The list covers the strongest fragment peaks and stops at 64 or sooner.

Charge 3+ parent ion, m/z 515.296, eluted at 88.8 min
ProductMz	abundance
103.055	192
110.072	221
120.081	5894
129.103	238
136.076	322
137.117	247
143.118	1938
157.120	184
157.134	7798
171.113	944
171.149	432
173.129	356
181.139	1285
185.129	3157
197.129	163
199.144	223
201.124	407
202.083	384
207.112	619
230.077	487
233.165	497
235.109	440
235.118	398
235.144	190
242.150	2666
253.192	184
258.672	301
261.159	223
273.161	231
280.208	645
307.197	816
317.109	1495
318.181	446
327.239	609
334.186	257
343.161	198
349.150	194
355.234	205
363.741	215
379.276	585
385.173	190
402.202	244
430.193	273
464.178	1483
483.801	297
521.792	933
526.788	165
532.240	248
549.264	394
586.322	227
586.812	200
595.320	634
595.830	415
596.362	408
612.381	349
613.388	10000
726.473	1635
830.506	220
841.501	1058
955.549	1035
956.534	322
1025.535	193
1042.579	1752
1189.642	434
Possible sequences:
#1 ALGLFSNDIPHVVR[+6.0201]: confident
Theoretical neutral mass: 1542.8614 Da; Explained intensity: 90%; Cleavages seen: 12 of 13; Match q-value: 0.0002; From protein: WD repeat-containing protein 36 (WDR36, Q8NI36); Residues: 19-32; Taxon: Homo sapiens; Order not shown by the fragments: A1-L2
Fragment assignments: {"181.139": "y1", "280.208": "y2", "379.276": "y3", "258.672": "y4(2+)", "613.388": "y5", "307.197": "y5(2+)", "726.473": "y6", "363.741": "y6(2+)", "841.501": "y7", "955.549": "y8", "1042.579": "y9", "521.792": "y9(2+)", "1189.642": "y10", "595.320": "y10(2+)", "185.129": "b2", "242.150": "b3", "355.234": "b4", "596.362": "y5-NH3", "586.322": "y10-H2O(2+)", "586.812": "y10-NH3(2+)", "157.134": "a2", "327.239": "a4", "143.118": "internal LG-CO", "171.113": "internal LG", "171.149": "internal VV-CO", "199.144": "internal VV", "202.083": "internal SN", "207.112": "internal FS-CO", "230.077": "internal ND", "233.165": "internal LF-CO", "235.109": "internal FS", "235.118": "internal PH", "261.159": "internal LF", "317.109": "internal SND", "318.181": "internal GLF", "334.186": "internal PHV", "343.161": "internal NDI", "349.150": "internal FSN", "430.193": "internal SNDI", "464.178": "internal FSND", "110.072": "imm. H", "120.081": "imm. F"}

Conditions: The sample analysed here came from Homo sapiens. Gastric cancer cell lysates mixed with a heavy SILAC-labelled reference proteome, digested, peptides fractionated, and fractions analysed by LC-MS/MS on a Q Exactive. Conditions of this sample: strain: SNU-1; material: cells; health: stomach cancer; fraction: fraction 7. Digest: trypsin. Recorded with HCD fragmentation (instrument: Q Exactive).